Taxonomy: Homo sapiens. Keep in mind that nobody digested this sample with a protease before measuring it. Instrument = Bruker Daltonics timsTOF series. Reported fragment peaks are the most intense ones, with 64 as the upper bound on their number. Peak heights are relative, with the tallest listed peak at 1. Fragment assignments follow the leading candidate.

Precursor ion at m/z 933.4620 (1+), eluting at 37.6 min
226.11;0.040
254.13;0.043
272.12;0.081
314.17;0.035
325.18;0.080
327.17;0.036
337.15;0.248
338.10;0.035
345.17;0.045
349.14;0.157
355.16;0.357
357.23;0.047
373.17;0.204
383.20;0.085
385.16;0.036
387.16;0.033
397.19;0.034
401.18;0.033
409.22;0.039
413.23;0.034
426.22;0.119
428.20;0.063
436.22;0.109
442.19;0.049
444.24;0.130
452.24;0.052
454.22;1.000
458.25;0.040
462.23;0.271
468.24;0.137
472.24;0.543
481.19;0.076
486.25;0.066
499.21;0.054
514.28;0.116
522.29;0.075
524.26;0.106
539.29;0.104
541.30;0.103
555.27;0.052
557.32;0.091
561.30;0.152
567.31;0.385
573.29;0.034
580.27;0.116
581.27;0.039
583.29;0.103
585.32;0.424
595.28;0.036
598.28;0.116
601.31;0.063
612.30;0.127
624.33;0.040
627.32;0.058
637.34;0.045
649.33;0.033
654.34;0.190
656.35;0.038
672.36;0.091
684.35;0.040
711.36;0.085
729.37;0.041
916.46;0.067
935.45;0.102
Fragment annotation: y3 at 349.14, y4 at 462.23, y5 at 561.30, b3 at 272.12, b4 at 373.17, b5 at 472.24, b6 at 585.32, b7 at 672.36, b8 at 729.37, b4-H2O at 355.16, b5-H2O at 454.22, b6-H2O at 567.31, b7-H2O at 654.34, b8-H2O at 711.36, a4 at 345.17, a5 at 444.24, a6 at 557.32
Possible identities: {"EAATVISGW": "firm, 99%"}
Molecular formula: C42H64N10O14 | Order taken from the database: E1-A3